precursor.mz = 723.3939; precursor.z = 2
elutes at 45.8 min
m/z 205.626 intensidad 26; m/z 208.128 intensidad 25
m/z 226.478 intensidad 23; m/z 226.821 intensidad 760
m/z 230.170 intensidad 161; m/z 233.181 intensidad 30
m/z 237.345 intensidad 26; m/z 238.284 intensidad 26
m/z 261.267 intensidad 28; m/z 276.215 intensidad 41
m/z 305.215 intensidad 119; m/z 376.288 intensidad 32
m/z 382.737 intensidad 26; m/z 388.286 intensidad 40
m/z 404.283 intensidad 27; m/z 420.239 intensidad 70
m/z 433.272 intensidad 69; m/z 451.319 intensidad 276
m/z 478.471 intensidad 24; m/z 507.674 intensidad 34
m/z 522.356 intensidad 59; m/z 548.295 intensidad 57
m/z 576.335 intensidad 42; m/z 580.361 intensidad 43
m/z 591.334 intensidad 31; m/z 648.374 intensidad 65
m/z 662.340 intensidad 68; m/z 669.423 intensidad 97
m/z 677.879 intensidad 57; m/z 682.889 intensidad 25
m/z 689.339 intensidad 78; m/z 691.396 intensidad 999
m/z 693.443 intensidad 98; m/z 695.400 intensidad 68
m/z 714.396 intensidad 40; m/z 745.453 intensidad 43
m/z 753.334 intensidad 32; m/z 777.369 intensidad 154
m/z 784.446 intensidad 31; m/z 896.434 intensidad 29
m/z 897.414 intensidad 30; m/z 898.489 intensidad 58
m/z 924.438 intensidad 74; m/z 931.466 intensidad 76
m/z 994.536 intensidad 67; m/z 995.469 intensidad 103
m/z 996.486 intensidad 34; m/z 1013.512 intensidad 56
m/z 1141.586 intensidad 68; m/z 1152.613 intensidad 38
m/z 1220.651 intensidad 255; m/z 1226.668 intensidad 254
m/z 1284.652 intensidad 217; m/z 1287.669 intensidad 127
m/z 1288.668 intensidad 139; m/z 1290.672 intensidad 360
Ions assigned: {"tag ion": 305.215, "b1": 433.272, "y1": 451.319, "y2": 522.356, "b2": 548.295, "b3": 662.340, "y3": 669.423, "parent-H2O^2+": 714.396, "b4": 777.369, "y4": 784.446, "a5": 896.434, "y5": 898.489, "b5": 924.438, "b6": 995.469, "y6-NH3": 996.486, "y6": 1013.512}
Proposed peptides: {"[TMTpro]-QDNDFAK[TMTpro]": "99%"}
Mass error: -5.2 ppm
Explained intensity: 22%
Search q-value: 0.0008
Protein: SHSP domain-containing protein (Bd1268, Q6MNI6)
Neutral mass: 1444.773 Da
Residues the ladder does not order: none

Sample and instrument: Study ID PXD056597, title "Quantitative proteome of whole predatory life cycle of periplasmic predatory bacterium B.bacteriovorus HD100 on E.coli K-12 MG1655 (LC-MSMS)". The origin of the sample is Bdellovibrio bacteriovorus HD100. Sample conditions: strain: HD100 and K-12 MG1655; material: cell pellet; genotype: wild type; medium: Ca/HEPES buffer. Proteins were digested with trypsin. Mass spectrometer: Orbitrap Fusion Lumos.